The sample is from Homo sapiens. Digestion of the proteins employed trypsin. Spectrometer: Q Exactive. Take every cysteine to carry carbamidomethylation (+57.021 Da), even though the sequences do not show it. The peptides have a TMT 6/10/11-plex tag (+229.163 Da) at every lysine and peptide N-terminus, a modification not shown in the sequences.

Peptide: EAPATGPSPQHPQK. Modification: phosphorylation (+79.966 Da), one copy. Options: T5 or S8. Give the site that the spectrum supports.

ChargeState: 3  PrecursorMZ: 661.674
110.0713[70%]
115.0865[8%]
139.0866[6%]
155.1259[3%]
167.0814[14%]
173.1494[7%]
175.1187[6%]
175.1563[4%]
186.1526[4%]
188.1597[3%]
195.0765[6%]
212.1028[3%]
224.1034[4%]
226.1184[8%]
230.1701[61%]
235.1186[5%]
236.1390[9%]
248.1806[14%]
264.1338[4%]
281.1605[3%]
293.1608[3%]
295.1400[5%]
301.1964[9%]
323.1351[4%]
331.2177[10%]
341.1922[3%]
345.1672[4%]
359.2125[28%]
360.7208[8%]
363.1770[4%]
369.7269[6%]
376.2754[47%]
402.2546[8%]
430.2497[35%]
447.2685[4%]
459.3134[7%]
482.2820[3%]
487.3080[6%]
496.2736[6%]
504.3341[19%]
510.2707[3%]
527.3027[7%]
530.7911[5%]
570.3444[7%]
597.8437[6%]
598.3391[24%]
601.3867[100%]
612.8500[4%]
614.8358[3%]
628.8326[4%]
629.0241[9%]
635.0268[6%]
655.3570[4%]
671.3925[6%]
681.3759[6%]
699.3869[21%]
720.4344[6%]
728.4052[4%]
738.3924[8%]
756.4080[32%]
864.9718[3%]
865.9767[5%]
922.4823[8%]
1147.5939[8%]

The modified site is S8, giving EAPATGPS[+79.9663]PQHPQK. The observation of b5 at 699.3869 and b6 at 756.4080 is consistent with S8 and inconsistent with T5.

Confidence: near certain, 99%
Assignments: 601.3867 is y3; 110.0713 is imm(H); 230.1701 is cleaved tag; 376.2754 is y1; 430.2497 is b2; 756.4080 is b6; 359.2125 is b1; 598.3391 is b4; 699.3869 is b5; 504.3341 is y2; 331.2177 is a1; 301.1964 is y3²⁺; 402.2546 is a2; 922.4823 is b8-H3PO4; 226.1184 is int. PQ; 738.3924 is b6-H2O; 1147.5939 is b10-H3PO4; 570.3444 is a4; 527.3027 is b3; 487.3080 is y2-NH3; 681.3759 is b5-H2O; 720.4344 is y4-H2O; 671.3925 is a5; 369.7269 is y4²⁺; 235.1186 is int. HP; 728.4052 is y12-H3PO4²⁺; 363.1770 is int. PQH; 482.2820 is y6²⁺